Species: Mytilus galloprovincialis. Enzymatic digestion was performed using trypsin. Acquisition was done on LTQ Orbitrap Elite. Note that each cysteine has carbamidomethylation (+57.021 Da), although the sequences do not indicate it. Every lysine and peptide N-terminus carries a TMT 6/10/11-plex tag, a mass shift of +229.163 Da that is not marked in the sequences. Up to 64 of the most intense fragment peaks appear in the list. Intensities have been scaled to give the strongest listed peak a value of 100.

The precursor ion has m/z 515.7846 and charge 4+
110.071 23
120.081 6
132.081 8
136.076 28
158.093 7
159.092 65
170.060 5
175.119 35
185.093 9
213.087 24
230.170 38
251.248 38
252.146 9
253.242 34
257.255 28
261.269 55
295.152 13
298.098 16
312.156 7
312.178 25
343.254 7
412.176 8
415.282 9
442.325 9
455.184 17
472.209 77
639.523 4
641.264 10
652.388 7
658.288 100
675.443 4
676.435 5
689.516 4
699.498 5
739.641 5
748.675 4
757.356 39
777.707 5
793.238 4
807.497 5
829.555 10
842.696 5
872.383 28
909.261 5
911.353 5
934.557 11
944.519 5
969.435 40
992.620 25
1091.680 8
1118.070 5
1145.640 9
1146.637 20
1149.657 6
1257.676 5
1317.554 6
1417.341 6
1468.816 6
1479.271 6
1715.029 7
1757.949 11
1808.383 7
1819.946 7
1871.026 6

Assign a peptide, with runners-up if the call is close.
IKEYVPDVWCHR, very high

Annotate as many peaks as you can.
175.119: y1
312.178: y2
472.209: y3
658.288: y4
757.356: y5
872.383: y6
969.435: y7
343.254: b1
829.555: b3
415.282: b3++
992.620: b4
1091.680: b5
652.388: b7++
158.093: y1-NH3
295.152: y2-NH3
455.184: y3-NH3
641.264: y4-NH3
185.093: internal-PD-CO
213.087: internal-PD
298.098: internal-CH
312.156: internal-VPD
110.071: Imm-H
136.076: Imm-Y
159.092: Imm-W
230.170: intact tag